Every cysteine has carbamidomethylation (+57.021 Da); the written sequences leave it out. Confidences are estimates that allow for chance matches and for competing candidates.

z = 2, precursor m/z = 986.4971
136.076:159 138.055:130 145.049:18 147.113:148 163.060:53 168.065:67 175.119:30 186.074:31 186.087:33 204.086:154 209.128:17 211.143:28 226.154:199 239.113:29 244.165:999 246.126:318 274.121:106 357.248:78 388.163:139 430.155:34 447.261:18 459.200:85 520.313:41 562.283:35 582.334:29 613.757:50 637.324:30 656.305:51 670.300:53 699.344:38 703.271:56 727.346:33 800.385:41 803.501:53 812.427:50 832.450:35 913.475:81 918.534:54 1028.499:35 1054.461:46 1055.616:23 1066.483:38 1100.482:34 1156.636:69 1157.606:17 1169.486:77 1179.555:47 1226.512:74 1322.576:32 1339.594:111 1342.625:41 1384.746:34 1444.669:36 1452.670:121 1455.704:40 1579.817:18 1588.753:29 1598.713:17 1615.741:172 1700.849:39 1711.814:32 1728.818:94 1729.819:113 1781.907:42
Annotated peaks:
* 136.076 = immonium Y
* 147.113 = y1
* 186.087 = int NA
* 211.143 = int IP
* 226.154 = y2-18
* 239.113 = int TH
* 244.165 = y2
* 246.126 = a2
* 274.121 = b2
* 357.248 = y3
* 388.163 = b3
* 430.155 = int NAED
* 447.261 = int GIIY
* 459.200 = b4
* 520.313 = y4
* 613.757 = b11^2+
* 670.300 = b12^2+
* 703.271 = b6
* 803.501 = y7
* 918.534 = y8
* 1054.461 = b9
* 1156.636 = y10
* 1169.486 = b10
* 1226.512 = b11
* 1322.576 = b12-17
* 1339.594 = b12
* 1384.746 = y12
* 1452.670 = b13
* 1598.713 = b14-17
* 1615.741 = b14
* 1728.818 = b15
* 1729.819 = b15 isotope
Proposed sequence: CINAEDITHN(deam)GIIYIPK - confident
Modified residues: deamidation on N10; Calculated monoisotopic mass: 1970.9772 Da; Precursor error: +1.3 ppm; Matched intensity: 72%; Neutral mass: 1970.980 Da; Order not fixed by the main ion series: C1-I2, T8-H9

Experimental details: Proteolysis was carried out with trypsin.